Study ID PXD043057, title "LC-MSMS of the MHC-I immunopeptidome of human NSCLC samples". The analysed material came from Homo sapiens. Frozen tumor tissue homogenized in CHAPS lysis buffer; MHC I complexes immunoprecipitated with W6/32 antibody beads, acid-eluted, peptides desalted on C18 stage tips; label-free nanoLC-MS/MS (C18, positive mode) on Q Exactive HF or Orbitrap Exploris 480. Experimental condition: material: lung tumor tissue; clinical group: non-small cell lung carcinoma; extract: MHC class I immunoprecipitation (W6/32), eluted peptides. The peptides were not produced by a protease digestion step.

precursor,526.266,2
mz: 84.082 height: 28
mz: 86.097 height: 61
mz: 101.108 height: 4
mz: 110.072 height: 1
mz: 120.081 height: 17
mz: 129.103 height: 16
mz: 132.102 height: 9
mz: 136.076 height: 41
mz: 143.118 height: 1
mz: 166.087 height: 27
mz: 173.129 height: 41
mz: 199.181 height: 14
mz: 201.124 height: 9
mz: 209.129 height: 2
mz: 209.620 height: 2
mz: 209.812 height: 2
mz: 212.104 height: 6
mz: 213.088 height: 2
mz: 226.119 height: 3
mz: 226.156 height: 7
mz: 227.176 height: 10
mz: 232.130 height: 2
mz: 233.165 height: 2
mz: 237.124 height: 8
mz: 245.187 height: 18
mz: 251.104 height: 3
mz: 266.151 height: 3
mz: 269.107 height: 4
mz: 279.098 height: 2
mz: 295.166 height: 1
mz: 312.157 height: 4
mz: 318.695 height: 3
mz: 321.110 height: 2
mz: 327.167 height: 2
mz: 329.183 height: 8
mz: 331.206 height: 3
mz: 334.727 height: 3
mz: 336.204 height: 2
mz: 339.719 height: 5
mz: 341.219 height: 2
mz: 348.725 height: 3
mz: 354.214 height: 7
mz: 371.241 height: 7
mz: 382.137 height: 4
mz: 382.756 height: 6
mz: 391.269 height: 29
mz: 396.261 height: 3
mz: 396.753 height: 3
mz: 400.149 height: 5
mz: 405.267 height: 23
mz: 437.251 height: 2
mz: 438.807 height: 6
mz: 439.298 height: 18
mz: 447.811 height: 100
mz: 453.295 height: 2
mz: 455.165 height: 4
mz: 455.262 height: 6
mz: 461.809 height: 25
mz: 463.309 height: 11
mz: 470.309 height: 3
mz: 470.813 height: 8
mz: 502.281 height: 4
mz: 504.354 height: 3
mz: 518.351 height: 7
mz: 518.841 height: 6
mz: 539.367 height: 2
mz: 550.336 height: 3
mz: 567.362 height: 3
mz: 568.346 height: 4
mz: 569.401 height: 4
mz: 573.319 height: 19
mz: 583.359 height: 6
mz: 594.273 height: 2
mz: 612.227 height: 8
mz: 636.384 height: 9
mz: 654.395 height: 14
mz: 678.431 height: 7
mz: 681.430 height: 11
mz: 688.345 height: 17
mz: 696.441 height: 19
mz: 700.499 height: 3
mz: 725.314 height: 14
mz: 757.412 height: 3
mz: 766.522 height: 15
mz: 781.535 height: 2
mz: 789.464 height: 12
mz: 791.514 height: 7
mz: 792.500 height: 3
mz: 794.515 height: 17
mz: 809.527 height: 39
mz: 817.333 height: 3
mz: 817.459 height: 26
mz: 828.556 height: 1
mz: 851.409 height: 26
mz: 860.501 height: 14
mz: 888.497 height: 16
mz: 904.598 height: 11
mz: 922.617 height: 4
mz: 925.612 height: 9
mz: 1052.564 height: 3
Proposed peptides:
* SLYDAMPRV (confidence 99%)
PTMs: none; Calculated monoisotopic mass: 1050.5168 Da; Backbone bonds with an ion: 5 of 8; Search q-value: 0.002; Protein: Plectin (PLEC, Q15149); Position in protein: 394-402; Taxon: Homo sapiens; Precursor neutral mass: 1050.517 Da
Annotated peaks:
86.097 imm(L/I)
136.076 imm(Y)
173.129 a2
201.124 b2
354.214 y3-NH3
371.241 y3
502.281 y4
573.319 y5
688.345 y6
851.409 y7